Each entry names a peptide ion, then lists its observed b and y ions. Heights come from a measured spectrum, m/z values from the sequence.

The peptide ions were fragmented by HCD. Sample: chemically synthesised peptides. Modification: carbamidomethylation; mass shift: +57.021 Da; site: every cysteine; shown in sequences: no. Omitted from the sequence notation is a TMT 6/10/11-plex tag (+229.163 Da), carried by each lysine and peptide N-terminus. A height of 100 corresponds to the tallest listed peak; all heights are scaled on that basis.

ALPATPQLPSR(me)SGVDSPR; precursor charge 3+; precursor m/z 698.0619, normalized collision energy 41
{175.119, 35.01} "y1"
{272.172, 18.01} "y2"
{301.207, 96.00} "b1"
{359.204, 100.00} "y3"
{414.291, 79.00} "b2"
{474.231, 2.00} "y4"
{511.344, 2.00} "b3"
{536.281, 3.00} "y10^2+"
{582.381, 27.00} "b4"
{630.321, 3.00} "y6"
{683.429, 38.99} "b5"
{705.378, 3.00} "y13^2+"
{717.353, 11.00} "y7"
{791.421, 2.00} "y15^2+"
{839.947, 11.00} "y16^2+"
{867.491, 8.00} "b15^2+"
{896.489, 4.00} "y17^2+"
{908.540, 9.00} "b7"

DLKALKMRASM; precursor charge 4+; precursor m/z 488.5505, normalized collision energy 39
{150.058, 34.01} "y1"
{237.090, 21.00} "y2"
{345.197, 54.98} "b1"
{408.273, 30.00} "b3^2+"
{443.792, 42.99} "b4^2+"
{452.978, 100.00} "b6^3+"
{458.281, 8.00} "b2"
{464.229, 6.00} "y4"
{476.767, 4.00} "y6^2+"
{496.658, 35.01} "b7^3+"
{498.640, 7.00} "y9^3+"
{500.334, 13.00} "b5^2+"
{536.335, 39.99} "y10^3+"
{568.828, 9.00} "y8^2+"
{572.370, 3.00} "b9^3+"
{595.269, 5.00} "y5"
{747.457, 2.00} "y9^2+"
{952.527, 1.00} "y6"
{1136.648, 2.00} "y8"

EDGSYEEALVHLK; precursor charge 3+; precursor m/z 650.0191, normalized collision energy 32
{313.713, 97.02} "y3^2+"
{359.213, 3.00} "b1"
{363.247, 21.00} "y4^2+"
{376.276, 75.98} "y1"
{419.789, 7.00} "y5^2+"
{455.308, 10.00} "y6^2+"
{474.240, 11.00} "b2"
{489.360, 91.99} "y2"
{519.829, 3.00} "y7^2+"
{531.261, 2.00} "b3"
{618.293, 17.00} "b4"
{626.419, 100.00} "y3"
{725.487, 28.00} "y4"
{730.349, 10.00} "b11^2+"
{737.909, 2.00} "y11^2+"
{781.357, 21.00} "b5"
{786.891, 3.00} "b12^2+"
{795.422, 1.00} "y12^2+"
{838.571, 6.00} "y5"
{909.608, 2.00} "y6"
{910.399, 22.00} "b6"
{1038.651, 1.00} "y7"
{1039.442, 20.00} "b7"
{1110.479, 35.01} "b8"
{1223.563, 21.00} "b9"
{1322.631, 14.00} "b10"

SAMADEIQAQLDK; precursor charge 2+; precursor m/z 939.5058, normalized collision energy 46
{317.202, 60.01} "b1"
{376.276, 50.98} "y1"
{388.239, 70.02} "b2"
{519.280, 42.99} "b3"
{590.317, 18.99} "b4"
{604.387, 8.00} "y3"
{705.344, 100.00} "b5"
{732.445, 3.00} "y4"
{803.482, 5.00} "y5"
{834.386, 52.00} "b6"
{931.541, 1.00} "y6"
{947.471, 11.00} "b7"
{1075.529, 6.00} "b8"
{1146.566, 2.00} "b9"

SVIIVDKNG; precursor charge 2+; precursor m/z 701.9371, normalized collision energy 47
{317.202, 91.99} "b1"
{416.271, 100.00} "b2"
{529.355, 75.98} "b3"
{547.340, 31.01} "y3"
{642.439, 30.00} "b4"
{662.367, 9.00} "y4"
{741.507, 5.00} "b5"
{761.435, 9.00} "y5"
{856.534, 8.00} "b6"
{874.520, 5.00} "y6"

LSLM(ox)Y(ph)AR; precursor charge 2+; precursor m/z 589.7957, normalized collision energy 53
{175.119, 100.00} "y1"
{246.156, 20.00} "y2"
{343.254, 52.98} "b1"
{430.286, 77.98} "b2"
{489.186, 13.00} "y3"
{543.370, 35.01} "b3"
{690.406, 2.00} "b4"

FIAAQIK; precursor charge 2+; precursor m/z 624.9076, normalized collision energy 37
{376.276, 68.99} "y1"
{377.239, 100.00} "b1"
{489.360, 42.99} "y2"
{490.323, 74.02} "b2"
{561.360, 54.00} "b3"
{617.418, 30.00} "y3"
{632.397, 45.00} "b4"
{688.456, 45.00} "y4"
{759.493, 83.01} "y5"
{760.456, 70.02} "b5"
{872.577, 39.99} "y6"

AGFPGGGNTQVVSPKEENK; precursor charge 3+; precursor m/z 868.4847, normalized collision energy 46
{120.081, 6.00} "imm. F"
{301.207, 39.99} "b1"
{358.229, 85.01} "b2"
{376.276, 18.99} "y1"
{490.319, 16.00} "y2"
{505.297, 100.00} "b3"
{601.861, 12.00} "y6^2+"
{602.350, 8.00} "b4"
{619.361, 11.00} "y3"
{645.377, 5.00} "y7^2+"
{659.371, 17.00} "b5"
{716.393, 14.00} "b6"
{748.404, 11.00} "y4"
{773.414, 21.00} "b7"
{887.457, 18.99} "b8"
{988.505, 6.00} "b9"
{1116.564, 10.00} "b10"
{1202.714, 7.00} "y6"
{1215.632, 4.00} "b11"
{1289.747, 3.00} "y7"
{1388.815, 2.00} "y8"

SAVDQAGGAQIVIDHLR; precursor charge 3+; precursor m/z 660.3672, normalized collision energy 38
{175.119, 24.00} "y1"
{213.135, 3.00} "y3^2+"
{270.648, 2.00} "y4^2+"
{288.203, 9.00} "y2"
{317.202, 6.00} "b1"
{327.190, 6.00} "y5^2+"
{376.724, 6.00} "y6^2+"
{388.239, 32.01} "b2"
{425.262, 96.00} "y3"
{433.266, 3.00} "y7^2+"
{487.308, 66.02} "b3"
{532.814, 1.00} "y9^2+"
{540.289, 34.01} "y4"
{561.325, 1.00} "y10^2+"
{602.335, 96.00} "b4"
{653.373, 58.01} "y5"
{730.393, 71.00} "b5"
{752.441, 100.00} "y6"
{801.430, 31.01} "b6"
{858.452, 20.00} "b7"
{865.525, 56.98} "y7"
{915.473, 36.01} "b8"
{986.510, 27.00} "b9"
{993.584, 26.00} "y8"
{1064.621, 6.00} "y9"
{1114.569, 18.99} "b10"
{1121.643, 9.00} "y10"
{1178.664, 18.99} "y11"
{1227.653, 2.00} "b11"
{1249.701, 5.00} "y12"

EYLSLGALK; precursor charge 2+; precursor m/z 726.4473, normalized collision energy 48
{359.213, 100.00} "b1"
{376.276, 36.01} "y1"
{489.360, 16.00} "y2"
{522.276, 70.02} "b2"
{560.397, 7.00} "y3"
{617.418, 18.99} "y4"
{635.360, 34.01} "b3"
{722.392, 33.01} "b4"
{730.502, 6.00} "y5"
{817.534, 10.00} "y6"
{835.476, 6.00} "b5"
{892.498, 14.00} "b6"
{963.535, 6.00} "b7"